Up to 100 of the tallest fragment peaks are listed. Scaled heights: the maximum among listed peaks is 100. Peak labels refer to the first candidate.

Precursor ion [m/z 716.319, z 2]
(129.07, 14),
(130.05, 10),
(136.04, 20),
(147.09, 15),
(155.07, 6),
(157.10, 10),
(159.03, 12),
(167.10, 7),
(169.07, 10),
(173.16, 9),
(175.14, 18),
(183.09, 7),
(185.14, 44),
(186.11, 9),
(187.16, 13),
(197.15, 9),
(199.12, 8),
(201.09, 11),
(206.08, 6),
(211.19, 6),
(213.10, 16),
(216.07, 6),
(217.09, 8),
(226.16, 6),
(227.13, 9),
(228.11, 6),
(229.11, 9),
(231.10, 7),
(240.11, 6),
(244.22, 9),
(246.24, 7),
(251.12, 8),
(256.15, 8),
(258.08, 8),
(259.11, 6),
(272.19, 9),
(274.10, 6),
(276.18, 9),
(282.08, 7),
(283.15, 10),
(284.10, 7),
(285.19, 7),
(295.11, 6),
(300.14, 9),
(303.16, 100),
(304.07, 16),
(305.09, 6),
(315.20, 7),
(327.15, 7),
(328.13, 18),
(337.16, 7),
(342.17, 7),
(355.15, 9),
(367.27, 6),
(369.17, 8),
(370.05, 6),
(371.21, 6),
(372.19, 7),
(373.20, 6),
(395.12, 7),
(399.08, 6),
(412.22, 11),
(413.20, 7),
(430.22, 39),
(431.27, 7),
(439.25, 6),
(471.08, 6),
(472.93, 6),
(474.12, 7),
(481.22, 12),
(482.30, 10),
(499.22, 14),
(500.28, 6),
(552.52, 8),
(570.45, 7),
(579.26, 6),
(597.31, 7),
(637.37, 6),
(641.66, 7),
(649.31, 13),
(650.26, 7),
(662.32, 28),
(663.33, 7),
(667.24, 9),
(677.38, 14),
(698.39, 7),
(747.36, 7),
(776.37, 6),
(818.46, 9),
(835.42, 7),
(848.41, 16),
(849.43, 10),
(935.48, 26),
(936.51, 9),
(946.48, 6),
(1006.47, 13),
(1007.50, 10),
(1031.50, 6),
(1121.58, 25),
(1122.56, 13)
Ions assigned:
- 175.14: y1 +R
- 276.18: y2 +T
- 430.22: y4 +PG
- 597.31: y5 +S(+79.97)
- 946.48: y7 +WY
- 213.10: b2 +VL
- 328.13: b3 +D
- 399.08: b4 +A
- 835.42: b7 +SWY
- 157.10: y1-H2O
- 258.08: y2-H2O
- 315.20: y3-H2O
- 412.22: y4-H2O
- 499.22: y5-H3PO4
- 579.26: y5-H2O
- 662.32: y6-H3PO4
- 848.41: y7-H3PO4
- 935.48: y8-H3PO4
- 1006.47: y9-H3PO4
- 1121.58: y10-H3PO4
- 185.14: a2
- 300.14: a3
- 371.21: a4
- 136.04: Y immonium
- 159.03: W immonium
- 431.27: y4 iso1
- 500.28: y5-H3PO4 iso1
- 663.33: y6-H3PO4 iso1
- 849.43: y7-H3PO4 iso1
- 936.51: y8-H3PO4 iso1
- 1007.50: y9-H3PO4 iso1
- 1122.56: y10-H3PO4 iso1
Hits:
  VLDASWYS(+79.97)PGTR [firm]
Molecular formula: C61H91N16O22P | Theoretical neutral mass: 1430.6231 Da | Intensity explained: 41% | Backbone bonds with an ion: 8 of 11 | Species: Mus musculus | Precursor neutral mass: 1430.623 Da

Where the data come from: Material from Mus musculus was analysed. MS used: Orbitrap Fusion Lumos. The fragment scans are low resolution (about ±0.5 m/z).